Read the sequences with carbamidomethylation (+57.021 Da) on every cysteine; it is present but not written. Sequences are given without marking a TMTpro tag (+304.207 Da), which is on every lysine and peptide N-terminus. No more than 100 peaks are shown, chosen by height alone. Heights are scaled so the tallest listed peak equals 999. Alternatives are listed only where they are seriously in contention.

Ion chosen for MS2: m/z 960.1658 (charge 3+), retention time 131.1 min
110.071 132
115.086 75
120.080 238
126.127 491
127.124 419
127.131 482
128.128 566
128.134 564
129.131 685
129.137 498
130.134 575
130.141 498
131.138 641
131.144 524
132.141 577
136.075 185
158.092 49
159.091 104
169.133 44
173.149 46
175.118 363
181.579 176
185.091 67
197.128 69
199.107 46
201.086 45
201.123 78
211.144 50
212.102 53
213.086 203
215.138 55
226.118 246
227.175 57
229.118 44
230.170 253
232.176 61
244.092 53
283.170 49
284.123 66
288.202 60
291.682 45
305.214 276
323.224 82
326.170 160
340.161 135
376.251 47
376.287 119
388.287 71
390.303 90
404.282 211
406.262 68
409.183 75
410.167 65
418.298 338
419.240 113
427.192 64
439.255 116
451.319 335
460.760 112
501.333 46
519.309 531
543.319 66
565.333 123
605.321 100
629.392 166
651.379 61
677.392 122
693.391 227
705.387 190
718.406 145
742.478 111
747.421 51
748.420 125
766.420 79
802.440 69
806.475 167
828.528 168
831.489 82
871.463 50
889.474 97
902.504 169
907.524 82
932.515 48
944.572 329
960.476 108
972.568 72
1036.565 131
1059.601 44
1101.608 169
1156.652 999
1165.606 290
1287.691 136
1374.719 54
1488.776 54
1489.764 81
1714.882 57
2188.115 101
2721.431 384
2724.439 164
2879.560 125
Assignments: 1156.652 -> y9; 129.131 -> tag reporter; 131.138 -> tag reporter; 132.141 -> tag reporter; 130.134 -> tag reporter; 128.128 -> tag reporter; 128.134 -> tag reporter; 131.144 -> tag reporter; 129.137 -> tag reporter; 130.141 -> tag reporter; 126.127 -> tag reporter; 127.131 -> tag reporter; 127.124 -> tag reporter; 175.118 -> y1; 418.298 -> b1; 944.572 -> y7; 1165.606 -> b7; 305.214 -> whole tag; 693.391 -> b3; 1101.608 -> b7-CH4SO; 806.475 -> b4; 629.392 -> b3-CH4SO; 326.170 -> internal PDI; 718.406 -> y5; 1287.691 -> y10; 340.161 -> internal PQN; 1036.565 -> b6; 565.333 -> b2; 439.255 -> internal PDII; 419.240 -> y3; 742.478 -> b4-CH4SO; 159.091 -> imm. W; 605.321 -> y4; 390.303 -> a1; 831.489 -> y6; 907.524 -> b5; 972.568 -> b6-CH4SO; 427.192 -> internal PQNS; 288.202 -> y2; 1488.776 -> y12; 1374.719 -> y11; 158.092 -> y1-NH3; 501.333 -> b2-CH4SO; 1059.601 -> y8
Leading candidate: LM[Oxidation]QLTEEPQNSMPDIIIWMIR 0.99
Chemical formula: C121[13C]7H209N29[15N]2O37S3 | Calculated monoisotopic mass: 2877.4763 Da | Error: -0.3 ppm | Matched intensity: 65% | Backbone bonds with an ion: 19 of 20 | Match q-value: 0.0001 | Taxon: Mus musculus | Order not shown by the fragments: P8-Q9

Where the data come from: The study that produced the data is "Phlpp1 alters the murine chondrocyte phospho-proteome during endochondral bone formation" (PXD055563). Sample species: Mus musculus. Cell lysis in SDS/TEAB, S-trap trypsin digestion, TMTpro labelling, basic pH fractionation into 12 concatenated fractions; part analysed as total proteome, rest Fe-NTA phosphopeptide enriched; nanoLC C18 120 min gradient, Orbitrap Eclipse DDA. Conditions of this sample: material: chondrocytes; extract: total protein (unenriched); fraction: 12. Proteins were subjected to digestion with trypsin.